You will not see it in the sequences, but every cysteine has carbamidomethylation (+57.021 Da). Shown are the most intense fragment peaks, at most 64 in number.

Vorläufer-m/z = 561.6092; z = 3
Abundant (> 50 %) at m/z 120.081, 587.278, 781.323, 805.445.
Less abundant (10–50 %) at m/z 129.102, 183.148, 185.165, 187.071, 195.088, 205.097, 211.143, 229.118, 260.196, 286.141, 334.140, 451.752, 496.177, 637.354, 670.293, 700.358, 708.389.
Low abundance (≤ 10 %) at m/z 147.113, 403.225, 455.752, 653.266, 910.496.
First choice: WVHDDQPPATFELK
Confidence: 99%
Theoretical neutral mass: 1681.8100 Da | Precursor mass error: -2.5 ppm | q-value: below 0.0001 | Source protein: DUF945 domain-containing protein (PP_1230, Q88NH9) | Location: 206-219 | Taxon: Pseudomonas putida | Observed mass: 1681.806 Da | Order not shown by the fragments: W1-D5, T10-E12
Identified fragments: 805.445 is y7, 781.323 is b6, 120.081 is immonium F, 451.752 is y8++, 129.102 is y1-H2O, 260.196 is y2, 708.389 is y6, 496.177 is int. HDDQ, 637.354 is y5, 147.113 is y1, 653.266 is b5, 403.225 is y7++

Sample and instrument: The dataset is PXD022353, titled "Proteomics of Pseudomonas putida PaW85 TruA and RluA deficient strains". Taxon: Pseudomonas putida KT2440. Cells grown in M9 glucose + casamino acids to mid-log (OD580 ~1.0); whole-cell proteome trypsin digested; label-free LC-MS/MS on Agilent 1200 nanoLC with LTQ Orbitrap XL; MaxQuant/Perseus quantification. Experimental condition: strain: PaW85 (KT2440 isogenic); material: whole cells; genotype: wild type; medium: M9 glucose + casamino acids; time: mid-log phase. The proteins were cleaved with trypsin. Spectra were acquired on LTQ Orbitrap XL.